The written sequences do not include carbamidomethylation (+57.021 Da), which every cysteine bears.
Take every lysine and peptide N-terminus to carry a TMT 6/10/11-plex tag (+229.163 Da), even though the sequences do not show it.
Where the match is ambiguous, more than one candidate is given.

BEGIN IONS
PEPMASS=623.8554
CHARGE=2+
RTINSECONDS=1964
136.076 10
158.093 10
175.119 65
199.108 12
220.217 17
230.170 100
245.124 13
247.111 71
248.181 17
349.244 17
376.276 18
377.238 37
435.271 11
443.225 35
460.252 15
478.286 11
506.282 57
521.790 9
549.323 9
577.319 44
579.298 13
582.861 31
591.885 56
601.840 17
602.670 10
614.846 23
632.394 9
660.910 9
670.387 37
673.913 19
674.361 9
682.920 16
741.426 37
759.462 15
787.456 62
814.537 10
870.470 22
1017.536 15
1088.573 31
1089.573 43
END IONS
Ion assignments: 230.170 [cleaved tag]; 175.119 [y1]; 787.456 [b5]; 506.282 [b2]; 577.319 [b3]; 377.238 [b1]; 741.426 [y7]; 670.387 [y6]; 443.225 [y4-NH3]; 614.846 [precursor-H2O^2]; 870.470 [y8]; 349.244 [a1]; 759.462 [a5]; 460.252 [y4]; 245.124 [y2-NH3]; 199.108 [int(PT)]; 478.286 [a2]; 158.093 [y1-NH3]; 549.323 [a3]
Candidate sequences:
#1 FEAPLPTSR (confidence 0.99)
Calculated mass: 1245.6920 Da | Error: +3.4 ppm | Explained intensity: 58% | Cleavages seen: 5 of 8 | Neutral mass: 1245.696 Da | Order taken from the database: P4-L5, P6-S8

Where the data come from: This sample is of Oceanidesulfovibrio marinus origin. Sample details: run type: fraction series; strain: CS1; material: cells. Protein cleavage by trypsin. Setup: Q Exactive Plus, HCD.